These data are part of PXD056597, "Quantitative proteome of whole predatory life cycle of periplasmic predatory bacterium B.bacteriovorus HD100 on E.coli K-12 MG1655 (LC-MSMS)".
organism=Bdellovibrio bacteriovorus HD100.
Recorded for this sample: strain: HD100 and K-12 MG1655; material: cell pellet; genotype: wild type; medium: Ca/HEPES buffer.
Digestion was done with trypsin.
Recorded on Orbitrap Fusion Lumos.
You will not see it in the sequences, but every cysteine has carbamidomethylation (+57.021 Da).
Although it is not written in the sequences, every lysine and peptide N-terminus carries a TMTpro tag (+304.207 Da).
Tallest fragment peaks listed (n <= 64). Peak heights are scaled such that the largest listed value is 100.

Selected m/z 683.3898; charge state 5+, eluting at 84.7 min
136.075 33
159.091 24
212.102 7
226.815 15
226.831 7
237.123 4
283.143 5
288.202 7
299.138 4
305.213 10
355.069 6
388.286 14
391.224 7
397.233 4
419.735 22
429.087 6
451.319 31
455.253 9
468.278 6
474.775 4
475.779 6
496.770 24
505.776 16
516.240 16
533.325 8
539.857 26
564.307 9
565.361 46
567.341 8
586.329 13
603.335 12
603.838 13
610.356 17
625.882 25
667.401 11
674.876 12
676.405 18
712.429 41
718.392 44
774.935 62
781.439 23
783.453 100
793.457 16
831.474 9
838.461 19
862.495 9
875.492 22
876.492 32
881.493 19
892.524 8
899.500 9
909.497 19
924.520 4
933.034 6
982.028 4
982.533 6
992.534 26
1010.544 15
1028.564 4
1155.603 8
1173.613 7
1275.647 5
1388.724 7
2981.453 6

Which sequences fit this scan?
LDLKGDTVDWILSESNKPTVNR
Estimated confidence: 99%

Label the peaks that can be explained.
159.091 = immonium W, 305.213 = tag ion, 533.325 = b2, 539.857 = b4++, 586.329 = y5, 610.356 = y8++, 625.882 = b6++, 667.401 = b7-H2O++, 674.876 = y9++, 676.405 = b7++, 718.392 = y10++, 774.935 = y11++, 783.453 = b9++, 831.474 = y12++, 876.492 = b10++, 924.520 = y13++, 933.034 = b11++, 982.028 = y14++, 982.533 = y14++ isotope
Likely interfering peptide: YVDVGATYYFNK (3+), giving 451.319 = y1, 565.361 = y2, 567.341 = b2, 712.429 = y3, 781.439 = b4, 838.461 = b5, 875.492 = y4, 909.497 = b6, 1010.544 = b7, 1173.613 = b8